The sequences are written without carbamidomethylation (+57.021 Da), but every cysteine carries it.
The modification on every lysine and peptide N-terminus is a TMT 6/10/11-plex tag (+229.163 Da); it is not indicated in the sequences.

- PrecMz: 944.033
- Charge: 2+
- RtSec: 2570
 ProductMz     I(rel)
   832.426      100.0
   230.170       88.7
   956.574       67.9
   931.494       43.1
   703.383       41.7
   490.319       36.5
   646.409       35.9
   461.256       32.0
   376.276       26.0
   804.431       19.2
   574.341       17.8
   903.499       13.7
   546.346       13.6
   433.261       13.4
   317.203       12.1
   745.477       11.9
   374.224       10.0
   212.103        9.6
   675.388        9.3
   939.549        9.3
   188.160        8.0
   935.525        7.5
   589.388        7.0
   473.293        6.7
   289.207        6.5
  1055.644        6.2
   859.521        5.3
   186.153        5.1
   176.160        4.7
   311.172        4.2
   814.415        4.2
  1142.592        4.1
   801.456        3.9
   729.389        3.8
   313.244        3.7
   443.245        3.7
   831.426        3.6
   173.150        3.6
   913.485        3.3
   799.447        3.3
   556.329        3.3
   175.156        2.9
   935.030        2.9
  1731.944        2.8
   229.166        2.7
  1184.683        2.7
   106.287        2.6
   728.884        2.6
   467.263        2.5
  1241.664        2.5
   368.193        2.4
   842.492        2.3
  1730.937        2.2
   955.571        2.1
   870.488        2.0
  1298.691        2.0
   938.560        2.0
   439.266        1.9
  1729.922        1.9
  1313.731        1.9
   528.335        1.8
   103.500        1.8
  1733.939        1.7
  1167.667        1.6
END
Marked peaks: 376.276 y_1+ +K, 490.319 y_2+ +N, 589.388 y_3+ +V, 646.409 y_4+ +G, 745.477 y_5+ +V, 859.521 y_6+ +N, 956.574 y_7+ +P, 1055.644 y_8+ +V, 1184.683 y_9+ +E, 1313.731 y_10+ +E, 317.203 b_1+ +S, 374.224 b_2+ +G, 461.256 b_3+ +S, 574.341 b_4+ +L, 703.383 b_5+ +E, 832.426 b_6+ +E, 931.494 b_7+ +V, 1142.592 b_9+ +PN, 1241.664 b_10+ +V, 1298.691 b_11+ +G, 473.293 y_2-NH3+, 842.492 y_6-NH3+, 939.549 y_7-NH3+, 1167.667 y_9-NH3+, 443.245 b_3-H2O+, 556.329 b_4-H2O+, 814.415 b_6-H2O+, 913.485 b_7-H2O+, 289.207 a_1+, 433.261 a_3+, 546.346 a_4+, 675.388 a_5+, 804.431 a_6+, 903.499 a_7+, 935.030 parent-H2O++, 935.525 parent-NH3++, 212.103 int(PN), 311.172 int(VPN), 368.193 int(PNVG), 467.263 int(PNVGV), 230.170 intact tag
Sequence: SGSLEEVPNVGVNK (firm, 99%)
PTMs: only the fixed ones
Molecular formula: C76[13C]8H141N19[15N]2O27
Calculated mass: 1886.0515 Da
Matched intensity: 91%
Cleavages seen: 13 of 13
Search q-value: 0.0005
Order not fixed by the main ion series: none

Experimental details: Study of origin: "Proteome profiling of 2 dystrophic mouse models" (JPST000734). Derived from Mus musculus. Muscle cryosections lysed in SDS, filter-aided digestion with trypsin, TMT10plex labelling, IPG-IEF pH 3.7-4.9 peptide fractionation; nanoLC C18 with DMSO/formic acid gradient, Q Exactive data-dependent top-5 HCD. Sample conditions: strain: C57BL/6 background; material: tibialis anterior muscle; health: mixed: healthy and Duchenne muscular dystrophy models; multiplexed genotypes: wild type, mdx, mdx52 (3 mice each); fraction: IEF fraction 49. The digestion used trypsin. Instrument = Q Exactive; fragmentation = HCD.